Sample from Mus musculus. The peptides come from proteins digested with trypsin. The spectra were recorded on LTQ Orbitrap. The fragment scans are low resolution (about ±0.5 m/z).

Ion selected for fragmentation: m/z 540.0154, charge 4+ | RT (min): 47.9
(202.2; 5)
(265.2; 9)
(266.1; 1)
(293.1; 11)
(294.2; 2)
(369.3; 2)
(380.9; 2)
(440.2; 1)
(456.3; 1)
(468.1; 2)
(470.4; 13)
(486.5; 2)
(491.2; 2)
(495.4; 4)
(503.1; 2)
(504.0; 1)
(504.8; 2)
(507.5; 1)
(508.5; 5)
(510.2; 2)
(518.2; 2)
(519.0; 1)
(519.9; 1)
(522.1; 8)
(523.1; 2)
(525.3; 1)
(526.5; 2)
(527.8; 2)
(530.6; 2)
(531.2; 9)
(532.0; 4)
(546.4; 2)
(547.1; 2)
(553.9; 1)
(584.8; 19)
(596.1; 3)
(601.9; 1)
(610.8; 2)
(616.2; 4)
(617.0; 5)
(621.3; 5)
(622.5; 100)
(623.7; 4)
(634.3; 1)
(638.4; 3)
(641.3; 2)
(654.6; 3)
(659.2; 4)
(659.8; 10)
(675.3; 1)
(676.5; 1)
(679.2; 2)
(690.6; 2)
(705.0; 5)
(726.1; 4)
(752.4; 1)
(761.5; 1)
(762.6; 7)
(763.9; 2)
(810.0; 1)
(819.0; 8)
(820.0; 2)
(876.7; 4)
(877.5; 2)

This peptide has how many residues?
Number of residues: 18.

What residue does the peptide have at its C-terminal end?
That is arginine (R).

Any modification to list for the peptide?
Yes: a heavy SILAC label on R18.

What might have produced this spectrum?
YEIDLDTSDHAHLEHISR[+6.0201] (confidence 0.99)

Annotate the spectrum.
265.2,a2
293.1,b2
380.9,y6²⁺
470.4,y12³⁺
584.8,y15³⁺
622.5,y16³⁺
654.6,y11²⁺
705.0,y12²⁺
762.6,y13²⁺
819.0,y14²⁺

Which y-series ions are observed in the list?
y6, y11, y12, y13, y14, y15 and y16.

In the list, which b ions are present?
b2.

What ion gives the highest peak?
For m/z 622.5, the assignment is y16³⁺: the last 16 residues (IDLDTSDHAHLEHISR), charge 3+.